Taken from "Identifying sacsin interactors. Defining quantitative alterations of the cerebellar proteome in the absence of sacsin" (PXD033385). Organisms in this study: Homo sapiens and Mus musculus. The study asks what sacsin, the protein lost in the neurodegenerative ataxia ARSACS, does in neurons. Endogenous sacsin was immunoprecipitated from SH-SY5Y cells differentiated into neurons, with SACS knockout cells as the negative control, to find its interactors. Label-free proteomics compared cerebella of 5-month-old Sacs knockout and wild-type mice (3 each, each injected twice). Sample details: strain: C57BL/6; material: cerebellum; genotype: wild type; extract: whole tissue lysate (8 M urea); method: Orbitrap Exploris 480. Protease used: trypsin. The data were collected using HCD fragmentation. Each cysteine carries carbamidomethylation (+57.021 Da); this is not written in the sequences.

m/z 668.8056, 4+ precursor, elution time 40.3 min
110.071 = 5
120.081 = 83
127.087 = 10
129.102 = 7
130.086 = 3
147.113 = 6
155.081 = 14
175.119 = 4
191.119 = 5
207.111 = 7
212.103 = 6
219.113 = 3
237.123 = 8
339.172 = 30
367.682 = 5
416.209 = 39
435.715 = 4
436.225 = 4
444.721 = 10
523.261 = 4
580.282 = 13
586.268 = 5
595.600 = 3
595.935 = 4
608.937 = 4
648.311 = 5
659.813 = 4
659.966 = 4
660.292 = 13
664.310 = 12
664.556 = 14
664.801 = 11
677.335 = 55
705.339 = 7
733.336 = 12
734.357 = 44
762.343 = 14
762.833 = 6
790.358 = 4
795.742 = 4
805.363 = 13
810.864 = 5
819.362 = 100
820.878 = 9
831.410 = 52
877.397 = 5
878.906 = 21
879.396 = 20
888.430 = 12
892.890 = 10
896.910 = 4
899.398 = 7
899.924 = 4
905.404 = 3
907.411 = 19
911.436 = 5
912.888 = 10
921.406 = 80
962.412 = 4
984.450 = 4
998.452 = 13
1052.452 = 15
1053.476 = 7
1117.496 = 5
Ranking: {"SGRGGNFGFGDSRGGGGNFGPGPGSNFR": "very likely, 90%"}
PTMs: none
Molecular formula: C113H162N40O37
Monoisotopic mass: 2671.2025 Da
Precursor error: -3.4 ppm
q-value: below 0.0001
Precursor neutral mass: 2671.193 Da
Marked peaks: {"imm F": 120.081, "internal GP-CO": 127.087, "internal GP": 155.081, "y1+": 175.119, "internal GPG": 212.103, "y6++": 339.172, "y7++": 367.682, "y8++": 416.209, "y9-H2O++": 435.715, "y3+": 436.225, "y9++": 444.721, "y4+": 523.261, "y5+": 580.282, "b19+++": 595.600, "b19+++ isotope": 595.935, "parent-H2O++++": 664.310, "parent-NH3++++": 664.556, "parent-NH3++++ isotope": 664.801, "y6+": 677.335, "a8+": 705.339, "b8+": 733.336, "y7+": 734.357, "b17++": 762.343, "b18++": 819.362, "y8+": 831.410, "y9+": 888.430, "b19++": 892.890, "y19++": 896.910, "b20-NH3++": 912.888, "b20++": 921.406, "b22++": 998.452, "b11+": 1052.452}